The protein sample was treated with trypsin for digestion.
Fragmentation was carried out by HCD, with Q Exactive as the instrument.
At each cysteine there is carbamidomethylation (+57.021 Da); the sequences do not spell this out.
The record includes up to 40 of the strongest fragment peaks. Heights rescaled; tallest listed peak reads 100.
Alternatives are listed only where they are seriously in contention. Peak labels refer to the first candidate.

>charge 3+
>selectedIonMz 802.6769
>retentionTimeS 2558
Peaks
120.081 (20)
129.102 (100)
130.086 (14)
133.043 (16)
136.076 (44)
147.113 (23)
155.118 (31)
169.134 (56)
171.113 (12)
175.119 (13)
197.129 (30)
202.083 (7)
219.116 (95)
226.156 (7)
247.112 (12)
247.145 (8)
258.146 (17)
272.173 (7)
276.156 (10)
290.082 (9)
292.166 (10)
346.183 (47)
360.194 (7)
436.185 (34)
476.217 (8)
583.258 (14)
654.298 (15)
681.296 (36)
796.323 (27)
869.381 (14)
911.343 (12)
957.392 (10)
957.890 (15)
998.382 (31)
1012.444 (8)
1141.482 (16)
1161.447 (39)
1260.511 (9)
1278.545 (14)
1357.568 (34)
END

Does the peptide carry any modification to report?
Yes, the peptide has methylation on E12.

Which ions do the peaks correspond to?
120.08 immonium F; 129.10 y1-H2O; 130.09 y1-NH3; 133.04 immonium C(cam); 136.08 immonium Y; 147.11 y1; 258.15 y2-H2O; 276.16 y2; 292.17 b2; 436.19 y3; 476.22 b4-NH3; 583.26 y4; 654.30 y5; 869.38 y7; 957.39 y15++; 957.89 y15++ isotope; 1012.44 y8; 1141.48 y9; 1278.55 y10

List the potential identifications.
{"KYSNPTNCYHEE[Methyl]SQAFCEK": "85%"}

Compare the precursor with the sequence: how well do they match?
Taking 802.6757 as the calculated m/z, the error equals +1.5 ppm.

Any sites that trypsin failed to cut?
Total missed: 1 (after K1).

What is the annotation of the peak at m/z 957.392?
The peak at m/z 957.392 is assigned to y15++, which represents the last 15 residues (PTNCYHEESQAFCEK), charge 2+.